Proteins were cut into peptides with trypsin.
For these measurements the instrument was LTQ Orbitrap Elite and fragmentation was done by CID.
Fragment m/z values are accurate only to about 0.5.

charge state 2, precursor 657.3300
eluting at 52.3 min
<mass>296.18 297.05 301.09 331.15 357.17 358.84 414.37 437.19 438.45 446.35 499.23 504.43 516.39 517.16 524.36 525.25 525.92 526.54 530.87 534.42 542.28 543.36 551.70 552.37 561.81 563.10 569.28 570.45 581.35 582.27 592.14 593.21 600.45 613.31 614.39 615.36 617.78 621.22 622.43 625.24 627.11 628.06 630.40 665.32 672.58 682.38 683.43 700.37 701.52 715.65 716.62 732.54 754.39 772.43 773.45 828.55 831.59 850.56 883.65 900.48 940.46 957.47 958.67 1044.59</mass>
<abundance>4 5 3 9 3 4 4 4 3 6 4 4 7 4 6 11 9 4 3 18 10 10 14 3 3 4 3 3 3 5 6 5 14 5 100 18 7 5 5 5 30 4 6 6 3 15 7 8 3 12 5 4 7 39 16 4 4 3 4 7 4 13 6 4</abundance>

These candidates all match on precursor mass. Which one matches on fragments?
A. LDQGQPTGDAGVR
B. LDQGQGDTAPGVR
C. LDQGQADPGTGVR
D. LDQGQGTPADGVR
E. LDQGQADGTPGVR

Option: D; peptide: LDQGQGTPADGVR. How many b and y ions does each candidate match? 10 for A, 12 for B, 11 for C, 14 for D and 11 for E.

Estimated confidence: 90%
Fragment ions:
- y3, 331.15
- y4, 446.35
- y6, 614.39
- y8, 772.43
- y9, 900.48
- y10, 957.47
- b3, 357.17
- b4, 414.37
- b5, 542.28
- b7, 700.37
- y8-H2O, 754.39
- y10-NH3, 940.46
- y11-H2O 2+, 534.42
- b5-H2O, 524.36
- b5-NH3, 525.25
- b6-H2O, 581.35
- b6-NH3, 582.27
- b7-H2O, 682.38
- y6 isotope, 615.36
- b7 isotope, 701.52
- y8 isotope, 773.45
- y10 isotope, 958.67